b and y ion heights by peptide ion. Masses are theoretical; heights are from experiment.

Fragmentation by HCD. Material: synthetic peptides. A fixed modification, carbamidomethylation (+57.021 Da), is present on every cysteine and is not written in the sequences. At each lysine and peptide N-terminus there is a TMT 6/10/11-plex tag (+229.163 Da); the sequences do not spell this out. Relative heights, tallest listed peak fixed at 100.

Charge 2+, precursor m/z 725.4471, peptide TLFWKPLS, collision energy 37
(1119.676,7) <y7> / (1006.592,18) <y6> /
(859.524,22) <y5> / (777.450,36) <b4> /
(673.445,56) <y4> / (672.926,28) <b7++> /
(616.384,7) <b6++> / (591.370,71) <b3> /
(567.857,100) <b5++> / (444.302,50) <b2> /
(331.218,62) <b1> / (316.187,12) <y3>

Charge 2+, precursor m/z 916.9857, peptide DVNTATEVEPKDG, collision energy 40
(1188.595,9) <b9> / (1103.578,6) <y8> /
(1059.552,8) <b8> / (960.484,24) <b7> /
(831.441,14) <b6> / (774.419,18) <y5> /
(730.393,20) <b5> / (659.356,21) <b4> /
(645.377,100) <y4> / (558.308,36) <b3> /
(548.324,5) <y3> / (444.266,24) <b2> /
(345.197,64) <b1>

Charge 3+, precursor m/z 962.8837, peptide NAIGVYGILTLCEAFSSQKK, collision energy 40
(1756.967,3) <y11> / (1655.919,5) <y10> /
(1542.835,11) <y9> / (1382.804,9) <y8> /
(1253.762,17) <y7> / (1231.725,7) <b10> /
(1182.725,21) <y6> / (1180.158,2) <y17++> /
(1130.677,14) <b9> / (1102.114,3) <y15++> /
(1035.656,28) <y5> / (1020.582,2) <y14++> /
(1017.593,43) <b8> / (948.624,17) <y4> /
(935.529,5) <y12++> / (904.509,100) <b7> /
(878.987,8) <y11++> / (861.592,8) <y3> /
(847.488,28) <b6> / (828.463,4) <y10++> /
(771.921,6) <y9++> / (733.534,16) <y2> /
(691.906,3) <y8++> / (684.424,72) <b5> /
(627.385,10) <y7++> / (591.866,7) <y6++> /
(585.356,65) <b4> / (528.334,38) <b3> /
(518.332,7) <y5++> / (474.816,4) <y4++> /
(431.300,2) <y3++> / (415.250,60) <b2> /
(376.276,29) <y1> / (344.213,38) <b1>

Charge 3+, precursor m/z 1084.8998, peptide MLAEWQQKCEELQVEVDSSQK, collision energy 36
(1779.863,7) <y13> / (1762.902,6) <b10> /
(1619.833,6) <y12> / (1490.790,12) <y11> /
(1473.829,7) <b8> / (1446.744,13) <y20++> /
(1390.202,14) <y19++> / (1375.182,6) <b19++> /
(1361.747,22) <y10> / (1354.684,7) <y18++> /
(1331.667,7) <b18++> / (1290.162,20) <y17++> /
(1288.151,28) <b17++> / (1248.663,25) <y9> /
(1230.637,14) <b16++> / (1197.123,10) <y16++> /
(1181.103,32) <b15++> / (1133.094,13) <y15++> /
(1120.605,48) <y8> / (1116.571,51) <b7> /
(1069.064,12) <y14++> / (1067.047,77) <b13++> /
(1021.536,70) <y7> / (1003.018,61) <b12++> /
(988.512,26) <b6> / (946.476,100) <b11++> /
(892.494,45) <y6> / (881.955,29) <b10++> /
(860.454,26) <b5> / (817.433,14) <b9++> /
(793.425,54) <y5> / (737.418,26) <b8++> /
(678.398,87) <y4> / (674.374,59) <b4> /
(591.366,19) <y3> / (545.332,33) <b3> /
(504.334,17) <y2> / (474.295,33) <b2> /
(376.276,48) <y1> / (361.211,38) <b1>